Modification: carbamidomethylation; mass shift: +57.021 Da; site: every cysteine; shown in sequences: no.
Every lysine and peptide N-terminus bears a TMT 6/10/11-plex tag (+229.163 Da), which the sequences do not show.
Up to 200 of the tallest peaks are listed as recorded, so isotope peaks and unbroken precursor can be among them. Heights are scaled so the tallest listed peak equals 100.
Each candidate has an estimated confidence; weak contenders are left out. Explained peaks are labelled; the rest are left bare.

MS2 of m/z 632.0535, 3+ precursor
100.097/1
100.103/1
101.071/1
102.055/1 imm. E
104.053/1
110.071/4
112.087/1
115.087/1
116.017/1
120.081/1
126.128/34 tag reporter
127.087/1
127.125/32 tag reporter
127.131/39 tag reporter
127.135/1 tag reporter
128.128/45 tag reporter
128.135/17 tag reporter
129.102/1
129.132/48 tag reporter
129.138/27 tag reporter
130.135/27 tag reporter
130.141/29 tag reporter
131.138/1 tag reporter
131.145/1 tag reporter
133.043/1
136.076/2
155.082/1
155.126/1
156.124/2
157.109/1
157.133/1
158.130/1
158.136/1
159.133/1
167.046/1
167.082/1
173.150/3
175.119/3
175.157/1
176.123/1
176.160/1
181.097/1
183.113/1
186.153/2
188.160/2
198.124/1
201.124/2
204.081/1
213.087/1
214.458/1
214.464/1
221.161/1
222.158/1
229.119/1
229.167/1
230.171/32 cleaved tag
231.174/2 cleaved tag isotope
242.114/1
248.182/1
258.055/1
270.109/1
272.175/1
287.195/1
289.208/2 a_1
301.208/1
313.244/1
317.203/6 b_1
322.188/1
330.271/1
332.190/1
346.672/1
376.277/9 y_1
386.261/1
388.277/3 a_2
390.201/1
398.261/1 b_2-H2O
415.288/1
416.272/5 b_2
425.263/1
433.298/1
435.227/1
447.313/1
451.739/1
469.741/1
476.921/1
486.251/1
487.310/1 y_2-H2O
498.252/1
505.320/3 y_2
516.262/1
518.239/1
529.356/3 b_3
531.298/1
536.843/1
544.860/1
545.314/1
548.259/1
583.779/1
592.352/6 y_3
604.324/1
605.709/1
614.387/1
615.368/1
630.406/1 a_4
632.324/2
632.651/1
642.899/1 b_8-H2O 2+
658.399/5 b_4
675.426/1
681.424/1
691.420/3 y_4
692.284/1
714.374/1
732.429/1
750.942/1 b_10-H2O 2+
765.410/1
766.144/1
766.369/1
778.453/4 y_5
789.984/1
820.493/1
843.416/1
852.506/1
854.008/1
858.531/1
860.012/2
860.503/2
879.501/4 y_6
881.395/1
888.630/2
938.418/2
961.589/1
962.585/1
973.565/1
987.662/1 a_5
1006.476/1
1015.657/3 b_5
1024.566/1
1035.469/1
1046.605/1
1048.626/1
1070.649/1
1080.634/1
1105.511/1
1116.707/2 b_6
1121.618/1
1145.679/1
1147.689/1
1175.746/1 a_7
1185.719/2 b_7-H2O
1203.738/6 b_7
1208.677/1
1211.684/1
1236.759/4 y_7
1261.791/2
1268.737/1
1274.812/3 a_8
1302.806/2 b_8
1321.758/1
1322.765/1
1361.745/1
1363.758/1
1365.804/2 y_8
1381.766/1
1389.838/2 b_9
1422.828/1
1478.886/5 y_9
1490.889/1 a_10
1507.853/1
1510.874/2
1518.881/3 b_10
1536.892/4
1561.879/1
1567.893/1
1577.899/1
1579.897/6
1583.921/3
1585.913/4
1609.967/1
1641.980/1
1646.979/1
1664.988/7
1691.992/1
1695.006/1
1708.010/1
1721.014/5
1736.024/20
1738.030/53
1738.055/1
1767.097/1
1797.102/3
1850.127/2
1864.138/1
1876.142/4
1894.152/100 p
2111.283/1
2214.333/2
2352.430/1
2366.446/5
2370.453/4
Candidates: {"SVLEKTSVSEK": 0.99}
Intensity explained: 70%; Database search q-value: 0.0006

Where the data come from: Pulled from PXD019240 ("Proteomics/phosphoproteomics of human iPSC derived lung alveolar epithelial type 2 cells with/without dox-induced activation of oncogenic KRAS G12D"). Derived from Homo sapiens. Sample conditions: strain: iPSC line with NKX2-1 GFP and SFTPC tdTomato reporters; material: iPSC-derived alveolar epithelial type 2 cells; genotype: doxycycline-inducible KRAS G12D in AAVS1; extract: whole proteome; tmt mix: doxycycline vs vehicle. The protein sample was treated with trypsin for digestion. Analysis was carried out on Q Exactive HF-X. The software merged each recognised isotope cluster into one peak at charge 1.